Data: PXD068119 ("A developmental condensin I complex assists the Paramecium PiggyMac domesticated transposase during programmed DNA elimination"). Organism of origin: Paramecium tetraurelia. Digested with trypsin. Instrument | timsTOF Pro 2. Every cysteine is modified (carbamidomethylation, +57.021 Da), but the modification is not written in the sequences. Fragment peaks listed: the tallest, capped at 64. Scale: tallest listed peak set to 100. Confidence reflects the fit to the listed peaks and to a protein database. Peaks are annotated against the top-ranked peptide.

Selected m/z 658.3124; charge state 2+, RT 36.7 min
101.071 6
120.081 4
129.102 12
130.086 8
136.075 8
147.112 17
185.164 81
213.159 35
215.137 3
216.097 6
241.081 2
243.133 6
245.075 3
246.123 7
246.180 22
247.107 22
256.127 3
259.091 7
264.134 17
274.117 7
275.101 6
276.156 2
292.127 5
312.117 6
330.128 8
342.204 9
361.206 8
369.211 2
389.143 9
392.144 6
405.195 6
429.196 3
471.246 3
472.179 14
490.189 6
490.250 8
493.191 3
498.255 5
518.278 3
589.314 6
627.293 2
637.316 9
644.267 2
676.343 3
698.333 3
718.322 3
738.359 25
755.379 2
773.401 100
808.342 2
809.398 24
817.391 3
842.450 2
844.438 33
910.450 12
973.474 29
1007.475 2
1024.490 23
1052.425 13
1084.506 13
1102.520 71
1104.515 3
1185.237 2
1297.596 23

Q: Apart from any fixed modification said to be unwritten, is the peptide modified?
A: No, nothing to report.

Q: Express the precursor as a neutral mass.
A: 1314.610 Da. Working: subtract the proton mass 1.00728 from the m/z, then multiply by 2.

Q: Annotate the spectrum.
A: {"y1": 147.112, "y2": 246.180, "y3": 361.206, "y4": 490.250, "y5": 637.316, "y6": 738.359, "y7": 809.398, "y8": 910.450, "y9": 1024.490, "b2": 292.127, "y1-18": 129.102, "y1-17": 130.086, "y9-17": 1007.475, "b2-18": 274.117, "b2-17": 275.101, "b3-17": 389.143, "b4-17": 490.189, "b9-18": 1052.425, "a1": 101.071, "a2": 264.134, "int FED": 392.144, "int TFED": 493.191, "imm F": 120.081, "imm Y": 136.075}

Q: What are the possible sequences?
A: QYNTATFEDVK, probability 99%
Another precursor seems to contribute: VIEEAPSALEEK [z=2] - b2 213.159, y2 276.156, y3 405.195, b4 471.246, y4 518.278, y5 589.314, y6 676.343, y7 773.401, y8 844.438, y9 973.474, y10 1102.520